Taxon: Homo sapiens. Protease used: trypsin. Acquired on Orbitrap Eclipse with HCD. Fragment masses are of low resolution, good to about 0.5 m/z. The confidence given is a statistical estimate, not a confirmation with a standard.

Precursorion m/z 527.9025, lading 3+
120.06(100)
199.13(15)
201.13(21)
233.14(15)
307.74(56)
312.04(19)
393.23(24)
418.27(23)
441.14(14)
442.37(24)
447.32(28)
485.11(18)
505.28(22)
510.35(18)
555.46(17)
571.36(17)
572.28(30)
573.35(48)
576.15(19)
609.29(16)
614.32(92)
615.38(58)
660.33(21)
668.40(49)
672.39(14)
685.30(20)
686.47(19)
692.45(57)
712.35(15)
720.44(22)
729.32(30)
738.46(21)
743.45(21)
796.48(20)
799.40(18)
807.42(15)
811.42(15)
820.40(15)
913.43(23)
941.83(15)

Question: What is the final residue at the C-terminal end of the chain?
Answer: Arginine (R)

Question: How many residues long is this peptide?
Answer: 12 residues long.

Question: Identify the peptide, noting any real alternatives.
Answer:
- FDGWYNNLMEHR | confident

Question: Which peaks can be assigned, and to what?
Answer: immonium F = 120.06, y(2) = 312.04, y(3) = 441.14, b(9)++ = 571.36, y(4) = 572.28, y(10)++ = 660.33, y(5)-NH3 = 668.40, y(5) = 685.30, y(6) = 799.40, y(7) = 913.43

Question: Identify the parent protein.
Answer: Dual oxidase 1 (DUOX1, Q9NRD9), residues 32 to 43.

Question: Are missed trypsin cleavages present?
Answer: No missed sites.

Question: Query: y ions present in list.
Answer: y2, y3, y4, y5, y6, y7 and y10.

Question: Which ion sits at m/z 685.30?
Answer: The peak at m/z 685.30 is y(5): the last 5 residues (LMEHR), charge 1+.